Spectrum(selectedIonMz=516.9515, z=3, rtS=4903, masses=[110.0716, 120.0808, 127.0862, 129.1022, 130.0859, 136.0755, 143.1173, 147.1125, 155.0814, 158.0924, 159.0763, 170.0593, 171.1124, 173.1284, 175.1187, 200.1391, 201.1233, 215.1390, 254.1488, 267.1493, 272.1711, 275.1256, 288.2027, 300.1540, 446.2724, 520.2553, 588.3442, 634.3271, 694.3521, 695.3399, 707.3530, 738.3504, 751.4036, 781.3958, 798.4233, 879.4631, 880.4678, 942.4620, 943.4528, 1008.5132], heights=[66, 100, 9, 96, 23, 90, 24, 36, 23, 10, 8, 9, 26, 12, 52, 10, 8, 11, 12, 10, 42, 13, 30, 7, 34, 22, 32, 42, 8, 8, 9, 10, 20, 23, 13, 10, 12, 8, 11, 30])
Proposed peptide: LGELKEQYAASLAR (0.99)
Mods: none | Calculated monoisotopic mass: 1547.8308 Da | Explained intensity: 38% | Backbone bonds with an ion: 8 of 13 | Stretches of unproven order: L1-G2, L4-K5, S11-A13
Peak labels: 136.0755: immonium Y, 175.1187: y_1, 446.2724: y_4, 588.3442: y_6, 1008.5132: y_9, 171.1124: b_2, 143.1173: a_2, 781.3958: b_7-NH3, 751.4036: y_7, 798.4233: b_7, 880.4678: y_8 M+1, 879.4631: y_8, 158.0924: y_1-NH3, 300.1540: b_3

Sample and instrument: This sample is of Mus musculus origin. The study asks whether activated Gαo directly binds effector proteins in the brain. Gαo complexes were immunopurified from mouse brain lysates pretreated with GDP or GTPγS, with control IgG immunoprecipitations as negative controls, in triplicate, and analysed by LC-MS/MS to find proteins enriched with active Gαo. Sample details: material: whole brain lysate immunoprecipitate; treatment: control IgG IP; extract: gel plug in-gel tryptic digest. Proteolytic enzyme: trypsin. MS2 spectra: HCD, acquired on Q Exactive Plus.